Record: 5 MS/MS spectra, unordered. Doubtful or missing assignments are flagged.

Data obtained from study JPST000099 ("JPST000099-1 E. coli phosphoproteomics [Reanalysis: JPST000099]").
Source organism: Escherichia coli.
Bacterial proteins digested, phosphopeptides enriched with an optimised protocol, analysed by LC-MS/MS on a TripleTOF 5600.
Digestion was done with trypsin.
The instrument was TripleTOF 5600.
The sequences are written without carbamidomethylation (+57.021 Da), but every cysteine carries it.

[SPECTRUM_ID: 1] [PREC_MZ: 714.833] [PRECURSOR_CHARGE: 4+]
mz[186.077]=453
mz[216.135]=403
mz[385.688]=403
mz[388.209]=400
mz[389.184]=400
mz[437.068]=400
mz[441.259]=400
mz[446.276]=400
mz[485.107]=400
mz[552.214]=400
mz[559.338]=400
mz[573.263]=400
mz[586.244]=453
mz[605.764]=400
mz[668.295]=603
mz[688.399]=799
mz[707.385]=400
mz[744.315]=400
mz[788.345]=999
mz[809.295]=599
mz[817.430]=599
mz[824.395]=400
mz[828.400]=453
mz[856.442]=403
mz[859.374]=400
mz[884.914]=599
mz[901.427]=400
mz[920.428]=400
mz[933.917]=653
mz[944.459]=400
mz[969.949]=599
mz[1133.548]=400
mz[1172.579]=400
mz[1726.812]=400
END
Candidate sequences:
* GGTPYGATTIAGGDGS[+79.9663]RQPSQEELSIAR (confidence 25%)
* GGTPYGATTIAGGDGSRQPS[+79.9663]QEELSIAR (confidence 25%)
* GGT[+79.9663]PYGATTIAGGDGSRQPSQEELSIAR (confidence 5%)
Too few site-determining ions to place the modification firmly.
Peak assignments, taking the likeliest candidate: y4+ at 446.276 | y6+ at 688.399 | y7+ at 817.430 | y12++ at 707.385 | y17++ at 933.917 | b9-H2O+ at 788.345 | b10-H2O+ at 901.427 | b19-H3PO4+ at 1726.812 | PYGA internal at 389.184

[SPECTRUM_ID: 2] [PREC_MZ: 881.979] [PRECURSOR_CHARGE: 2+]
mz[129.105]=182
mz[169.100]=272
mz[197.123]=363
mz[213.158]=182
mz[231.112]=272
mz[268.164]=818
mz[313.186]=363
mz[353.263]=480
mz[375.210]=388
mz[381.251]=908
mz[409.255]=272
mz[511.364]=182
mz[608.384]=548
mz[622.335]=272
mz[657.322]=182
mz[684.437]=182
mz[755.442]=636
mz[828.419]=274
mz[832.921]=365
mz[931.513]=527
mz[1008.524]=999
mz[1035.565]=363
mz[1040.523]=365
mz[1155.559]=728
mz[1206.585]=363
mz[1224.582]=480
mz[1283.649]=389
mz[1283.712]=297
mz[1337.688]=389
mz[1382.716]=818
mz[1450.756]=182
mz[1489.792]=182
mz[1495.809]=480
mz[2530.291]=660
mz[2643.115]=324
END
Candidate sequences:
* APVIVQFSNGGASFIAGK (confidence 90%)
Molecular formula: C81H127N21O23; Theoretical neutral mass: 1761.9414 Da; Share of listed intensity explained: 45%; Cleavages seen: 6 of 17; Protein match: Fructose-bisphosphate aldolase class 2 (fbaA, P0AB72); Order not fixed by the main ion series: A1-P2, S8-K18
Peak assignments: y11+ at 1008.524 | y12+ at 1155.559 | y13+ at 1283.649 | y14+ at 1382.716 | y15+ at 1495.809 | b2+ at 169.100 | b3+ at 268.164 | b4+ at 381.251 | b6+ at 608.384 | b7+ at 755.442

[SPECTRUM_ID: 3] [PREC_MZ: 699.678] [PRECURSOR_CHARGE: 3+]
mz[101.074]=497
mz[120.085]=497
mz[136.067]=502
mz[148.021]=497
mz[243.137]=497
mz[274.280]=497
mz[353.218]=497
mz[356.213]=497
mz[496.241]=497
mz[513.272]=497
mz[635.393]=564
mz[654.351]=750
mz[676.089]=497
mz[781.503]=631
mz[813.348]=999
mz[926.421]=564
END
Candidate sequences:
* LELPSLQDFGALLEEQS[+79.9663]K (confidence 60%)
Peak assignments: y6+ at 813.348 | y7+ at 926.421 | b2+ at 243.137 | b3+ at 356.213

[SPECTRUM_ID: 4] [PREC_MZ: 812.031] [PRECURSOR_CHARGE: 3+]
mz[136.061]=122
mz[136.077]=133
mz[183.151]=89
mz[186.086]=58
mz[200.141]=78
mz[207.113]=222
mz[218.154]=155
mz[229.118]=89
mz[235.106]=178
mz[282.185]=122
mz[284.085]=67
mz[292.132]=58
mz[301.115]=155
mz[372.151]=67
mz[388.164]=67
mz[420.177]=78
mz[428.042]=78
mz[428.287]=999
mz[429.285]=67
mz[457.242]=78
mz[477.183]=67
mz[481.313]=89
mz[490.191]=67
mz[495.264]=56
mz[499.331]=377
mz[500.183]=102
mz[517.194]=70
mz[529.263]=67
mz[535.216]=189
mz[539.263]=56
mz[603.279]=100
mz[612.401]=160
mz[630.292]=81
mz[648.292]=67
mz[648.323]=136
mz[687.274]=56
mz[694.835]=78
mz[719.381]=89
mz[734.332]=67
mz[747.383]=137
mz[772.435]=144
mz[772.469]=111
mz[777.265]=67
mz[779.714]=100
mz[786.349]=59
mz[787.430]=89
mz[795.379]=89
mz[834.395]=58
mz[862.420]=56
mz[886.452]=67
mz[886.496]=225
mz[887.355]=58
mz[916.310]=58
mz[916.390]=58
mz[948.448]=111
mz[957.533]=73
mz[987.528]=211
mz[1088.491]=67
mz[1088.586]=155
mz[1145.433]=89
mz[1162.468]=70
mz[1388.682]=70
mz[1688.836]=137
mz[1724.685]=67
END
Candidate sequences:
* YAGQDIVSNAS[+79.9663]CTTNCLAPLAK (confidence 95%)
Molecular formula: C98H161N28O38PS2; Theoretical neutral mass: 2433.0706 Da; Share of listed intensity explained: 63%; Cleavages seen: 14 of 21; Protein match: Glyceraldehyde-3-phosphate dehydrogenase A (gapA, P0A9B4); Order not fixed by the main ion series: Y1-A2, Q4-D5, V7-S8, A10-C12, P19-L20, A21-K22
Peak assignments: y2+ at 218.154 | y4+ at 428.287 | y5+ at 499.331 | y6+ at 612.401 | y7+ at 772.435 | y8+ at 886.496 | y9+ at 987.528 | y10+ at 1088.586 | b2+ at 235.106 | b3+ at 292.132 | b5+ at 535.216 | b6+ at 648.292 | b8+ at 834.395 | b9+ at 948.448 | y2-H2O+ at 200.141 | y13-H3PO4+ at 1388.682 | y13-H3PO4++ at 694.835 | y15-H3PO4++ at 795.379 | y16-H3PO4+ at 1688.836 | b5-H2O+ at 517.194 | b6-H2O+ at 630.292 | b11-H3PO4+ at 1088.491 | b16-H3PO4+ at 1724.685 | a2+ at 207.113 | GQ internal at 186.086 | DI internal at 229.118 | GQD internal at 301.115 | AGQD internal at 372.151 | NCL internal at 388.164 | immonium Y at 136.077

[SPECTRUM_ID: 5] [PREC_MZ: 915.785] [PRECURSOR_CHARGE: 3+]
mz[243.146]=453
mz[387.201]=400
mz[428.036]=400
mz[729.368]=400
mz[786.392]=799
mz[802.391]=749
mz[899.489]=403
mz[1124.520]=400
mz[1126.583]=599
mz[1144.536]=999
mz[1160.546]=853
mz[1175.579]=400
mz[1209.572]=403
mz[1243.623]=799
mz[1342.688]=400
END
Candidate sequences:
* NMITGAAQM[+15.9949]DGAILVVAATDGPMPQTR (confidence 30%)
* NM[+15.9949]ITGAAQMDGAILVVAATDGPMPQTR (confidence 30%)
Too few site-determining ions to place the modification firmly.
Peak assignments, taking the likeliest candidate: y6+ at 729.368 | y7+ at 786.392 | y11+ at 1144.536 | y12+ at 1243.623 | y13+ at 1342.688 | y3-NH3+ at 387.201